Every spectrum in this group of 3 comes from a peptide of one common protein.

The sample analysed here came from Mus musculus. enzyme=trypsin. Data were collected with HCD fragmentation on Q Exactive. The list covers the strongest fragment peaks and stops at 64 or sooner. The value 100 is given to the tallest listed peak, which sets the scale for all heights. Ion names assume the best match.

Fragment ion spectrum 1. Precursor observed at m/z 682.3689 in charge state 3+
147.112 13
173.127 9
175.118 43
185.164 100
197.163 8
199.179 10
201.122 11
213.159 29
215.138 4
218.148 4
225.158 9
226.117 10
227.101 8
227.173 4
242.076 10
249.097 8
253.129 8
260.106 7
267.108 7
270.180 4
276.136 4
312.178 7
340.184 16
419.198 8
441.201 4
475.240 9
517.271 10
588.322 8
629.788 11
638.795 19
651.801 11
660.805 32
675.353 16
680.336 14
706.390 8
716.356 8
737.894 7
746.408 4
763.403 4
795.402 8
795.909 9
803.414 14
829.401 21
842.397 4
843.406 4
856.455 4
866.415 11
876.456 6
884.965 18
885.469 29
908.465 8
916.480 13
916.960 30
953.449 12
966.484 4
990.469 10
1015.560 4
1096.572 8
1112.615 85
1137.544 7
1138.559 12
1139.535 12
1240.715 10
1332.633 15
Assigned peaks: y1 +R 175.118, y2 +H 312.178, y3 +Y 475.240, y4 +L 588.322, y5 +S 675.353, y6 +Q 803.414, y7 +L 916.480, y8 +V 1015.560, y9 +P 1112.615, y10 +K 1240.715, y12^2 +SM(+15.99) 737.894, y13^2 +D 795.402, y16^2 +GSV 916.960, y17^2 +V 966.484, b2 +LV 213.159, b3 +G 270.180, y13-CH4SO^2 763.403, y16-CH4SO^2 884.965, y16-NH3^2 908.465, a2 185.164, int. SL-CO 173.127, int. SL 201.122, int. M(+15.99)K 276.136, y13^2 M+1 795.909, y16-CH4SO^2 M+1 885.469
Possible identities:
#1 LVGSVDSM(+15.99)KPVLQSLYHR: 99%

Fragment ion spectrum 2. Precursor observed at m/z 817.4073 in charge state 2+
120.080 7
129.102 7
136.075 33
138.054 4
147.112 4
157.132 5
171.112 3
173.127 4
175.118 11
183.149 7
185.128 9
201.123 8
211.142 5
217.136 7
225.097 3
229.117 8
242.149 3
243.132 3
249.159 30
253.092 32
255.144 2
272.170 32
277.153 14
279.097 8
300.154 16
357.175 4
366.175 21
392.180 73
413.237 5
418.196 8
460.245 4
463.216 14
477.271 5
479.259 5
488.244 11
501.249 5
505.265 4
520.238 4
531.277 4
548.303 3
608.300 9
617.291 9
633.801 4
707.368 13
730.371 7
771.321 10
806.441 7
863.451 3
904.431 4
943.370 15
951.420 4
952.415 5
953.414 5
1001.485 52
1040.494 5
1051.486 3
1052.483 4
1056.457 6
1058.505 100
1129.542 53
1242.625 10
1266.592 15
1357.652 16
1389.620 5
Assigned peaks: y1 +R 175.118, y2 +P 272.170, y4 +SE 488.244, y5 +E 617.291, y9 1001.485, y9^2 501.249, y10 +G 1058.505, y11 +A 1129.542, y12 +L 1242.625, y13 +D 1357.652, b2 +LY 277.153, b3 +D 392.180, b4 +L 505.265, b7 +AGP 730.371, b9 +SS 904.431, y2-NH3 255.144, y10-H2O 1040.494, a2 249.159, a4 477.271, int. LA-CO 157.132, int. SI-CO 173.127, int. LA 185.128, int. SI 201.123, int. DL 229.117, int. LAG 242.149, int. IE 243.132, int. YD 279.097, int. DLA 300.154, int. DLAG 357.175, int. YDLA 463.216, Y immonium 136.075
Possible identities:
#1 LYDLAGPSSIESEPR: 99%

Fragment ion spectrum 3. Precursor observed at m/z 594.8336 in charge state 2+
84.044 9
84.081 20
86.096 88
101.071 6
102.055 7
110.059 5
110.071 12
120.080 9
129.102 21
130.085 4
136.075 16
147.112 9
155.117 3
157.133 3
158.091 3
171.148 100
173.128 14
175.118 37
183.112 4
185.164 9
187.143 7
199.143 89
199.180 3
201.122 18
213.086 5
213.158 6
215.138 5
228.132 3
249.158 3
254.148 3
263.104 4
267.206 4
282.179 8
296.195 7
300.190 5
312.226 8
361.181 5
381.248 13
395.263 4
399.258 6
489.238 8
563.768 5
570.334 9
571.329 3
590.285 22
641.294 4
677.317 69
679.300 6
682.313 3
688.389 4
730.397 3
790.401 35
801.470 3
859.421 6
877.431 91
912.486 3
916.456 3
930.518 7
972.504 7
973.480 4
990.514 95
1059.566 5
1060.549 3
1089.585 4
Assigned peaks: y1 +R 175.118, y3 +AD 361.181, y4 +Q 489.238, y5 +T 590.285, y6 +S 677.317, y7 +L 790.401, y8 +S 877.431, y9 +L 990.514, y10 +V 1089.585, b2 +VV 199.143, b3 +L 312.226, b4 +S 399.258, y1-NH3 158.091, y8-H2O 859.421, y9-H2O 972.504, y9-NH3 973.480, b4-H2O 381.248, a2 171.148, int. LS-CO 173.128, int. LS-H2O 183.112, int. VL-CO 185.164, int. LS 201.122, int. VL 213.158, int. VLS-H2O 282.179, int. VLS 300.190, Q-NH3 immonium 84.044, L/I immonium 86.096, Q immonium 101.071
Possible identities:
#1 VVLSLSTQADR: 99%

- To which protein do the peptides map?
  Brefeldin A-inhibited guanine nucleotide-exchange protein 3 (Arfgef3, Q3UGY8).